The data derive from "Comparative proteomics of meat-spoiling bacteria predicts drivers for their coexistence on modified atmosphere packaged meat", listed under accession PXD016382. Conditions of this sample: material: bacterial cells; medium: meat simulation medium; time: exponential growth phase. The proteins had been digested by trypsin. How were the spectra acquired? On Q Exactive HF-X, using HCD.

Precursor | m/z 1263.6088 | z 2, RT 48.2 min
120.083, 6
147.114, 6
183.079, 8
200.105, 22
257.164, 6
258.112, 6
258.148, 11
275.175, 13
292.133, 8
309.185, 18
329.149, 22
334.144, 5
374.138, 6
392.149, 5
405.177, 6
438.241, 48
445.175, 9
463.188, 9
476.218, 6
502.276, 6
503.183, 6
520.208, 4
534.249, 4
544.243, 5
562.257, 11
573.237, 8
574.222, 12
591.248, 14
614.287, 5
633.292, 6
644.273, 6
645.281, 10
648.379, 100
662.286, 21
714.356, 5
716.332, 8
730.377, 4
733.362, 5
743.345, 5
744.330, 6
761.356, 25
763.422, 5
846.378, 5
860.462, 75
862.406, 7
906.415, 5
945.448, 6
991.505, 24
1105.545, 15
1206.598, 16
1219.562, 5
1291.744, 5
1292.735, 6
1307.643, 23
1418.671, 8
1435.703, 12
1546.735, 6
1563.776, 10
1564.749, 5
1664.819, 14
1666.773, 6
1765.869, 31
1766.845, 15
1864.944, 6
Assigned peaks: 147.114 [y1 +K], 275.175 [y2 +Q], 438.241 [y3 +Y], 648.379 [y5 +PI], 860.462 [y7 +PD], 991.505 [y8 +M], 1105.545 [y9 +N], 1206.598 [y10 +T], 1307.643 [y11 +T], 1435.703 [y12 +Q], 1563.776 [y13 +Q], 1664.819 [y14 +T], 1765.869 [y15 +T], 1864.944 [y16 +V], 200.105 [b2 +AQ], 329.149 [b3 +E], 476.218 [b4 +F], 591.248 [b5 +D], 662.286 [b6 +A], 761.356 [b7 +V], 862.406 [b8 +T], 1219.562 [b11 +TQQ], 257.164 [y2-18], 258.148 [y2-17], 1418.671 [y12-17], 1546.735 [y13-17], 183.079 [b2-17], 573.237 [b5-18], 574.222 [b5-17], 644.273 [b6-18], 743.345 [b7-18], 744.330 [b7-17], 945.448 [b9-18], 733.362 [a7], 258.112 [int QE], 292.133 [int YQ], 334.144 [int FDA], 374.138 [int EFD-18], 392.149 [int EFD], 463.188 [int EFDA], 502.276 [int PIYQ], 520.208 [int QEFD], 714.356 [int PDPIYQ], 120.083 [imm(F)]
Peptide: AQEFDAVTTQQTTNMPDPIYQK
Reliability: 0.99
Molecular formula: C109H168N28O39S
Bond coverage: 18 of 21
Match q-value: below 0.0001
Protein match: D-lactate dehydrogenase (C122C_0048, A0ABP2B8N0)
Measured neutral mass: 2525.203 Da